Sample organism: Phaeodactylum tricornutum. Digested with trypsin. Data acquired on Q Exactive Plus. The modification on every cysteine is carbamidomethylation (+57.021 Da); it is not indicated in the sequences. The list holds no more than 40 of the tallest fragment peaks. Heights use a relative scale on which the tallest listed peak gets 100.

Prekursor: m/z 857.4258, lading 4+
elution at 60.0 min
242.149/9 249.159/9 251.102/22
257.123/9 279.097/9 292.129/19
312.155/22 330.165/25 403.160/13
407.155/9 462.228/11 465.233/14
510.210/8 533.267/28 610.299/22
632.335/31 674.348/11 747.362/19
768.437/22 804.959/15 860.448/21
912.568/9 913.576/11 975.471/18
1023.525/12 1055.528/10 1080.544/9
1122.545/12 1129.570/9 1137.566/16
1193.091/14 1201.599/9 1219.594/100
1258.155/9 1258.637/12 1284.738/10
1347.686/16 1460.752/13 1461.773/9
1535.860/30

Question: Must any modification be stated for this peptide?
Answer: No, there is none to report.

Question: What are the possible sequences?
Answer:
- LTDYQQYLQNNGGEDKVLKPFDLDVAASER (0.99)

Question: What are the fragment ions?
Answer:
m/z 1219.594: y11
m/z 632.335: y6
m/z 533.267: y5
m/z 330.165: b3
m/z 251.102: internal DY-28
m/z 312.155: b3-18
m/z 610.299: y11^2
m/z 860.448: y8
m/z 292.129: internal YQ
m/z 747.362: y7
m/z 975.471: y9
m/z 1137.566: y21^2
m/z 1347.686: y12
m/z 1193.091: y22-17^2
m/z 1023.525: y19^2
m/z 1122.545: y10
m/z 674.348: y12^2
m/z 462.228: y4
m/z 242.149: internal LQ
m/z 1080.544: y20^2
m/z 279.097: internal DY
m/z 257.123: internal QQ
m/z 1201.599: y22^2
m/z 407.155: internal DYQ